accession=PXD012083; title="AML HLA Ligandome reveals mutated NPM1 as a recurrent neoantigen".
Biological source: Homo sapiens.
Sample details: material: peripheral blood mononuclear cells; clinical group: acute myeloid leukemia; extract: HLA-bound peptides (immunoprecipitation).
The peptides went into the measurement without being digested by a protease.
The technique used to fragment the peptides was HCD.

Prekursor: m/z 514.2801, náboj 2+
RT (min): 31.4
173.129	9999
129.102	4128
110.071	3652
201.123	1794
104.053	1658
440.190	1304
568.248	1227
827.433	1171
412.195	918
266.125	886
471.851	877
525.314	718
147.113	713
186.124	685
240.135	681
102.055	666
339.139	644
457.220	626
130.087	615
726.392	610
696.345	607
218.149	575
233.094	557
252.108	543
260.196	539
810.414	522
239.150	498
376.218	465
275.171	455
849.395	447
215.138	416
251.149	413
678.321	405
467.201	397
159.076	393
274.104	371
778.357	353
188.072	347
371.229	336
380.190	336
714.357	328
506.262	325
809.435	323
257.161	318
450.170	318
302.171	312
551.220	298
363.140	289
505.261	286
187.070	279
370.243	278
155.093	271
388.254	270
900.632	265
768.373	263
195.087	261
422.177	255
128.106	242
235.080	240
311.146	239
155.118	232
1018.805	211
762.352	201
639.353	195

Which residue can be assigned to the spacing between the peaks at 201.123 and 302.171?
A difference of 101.048 is observed; it matches threonine (T), residue mass 101.048.

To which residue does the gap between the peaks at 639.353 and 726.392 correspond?
The match is serine (S): gap 87.039, residue mass 87.032.

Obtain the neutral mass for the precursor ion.
1026.546 Da, obtained as 2 × (m/z − 1.00728).

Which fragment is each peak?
{"260.196": "y2+ +KI", "388.254": "y3+ +Q", "525.314": "y4+ +H", "639.353": "y5+ +N", "726.392": "y6+ +S", "827.433": "y7+ +T", "201.123": "b2+ +SL", "302.171": "b3+ +T", "768.373": "b7+", "370.243": "y3-H2O+", "371.229": "y3-NH3+", "809.435": "y7-H2O+", "810.414": "y7-NH3+", "173.129": "a2+", "215.138": "internal LT", "252.108": "internal NH", "257.161": "internal QK", "266.125": "internal HQ", "339.139": "internal SNH", "440.190": "internal TSNH", "467.201": "internal SNHQ", "110.071": "immonium H"}

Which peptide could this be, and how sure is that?
SLTSNHQKI (confident)

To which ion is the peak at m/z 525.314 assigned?
At m/z 525.314 the ion is y4+, which denotes the last 4 residues (HQKI), charge 1+.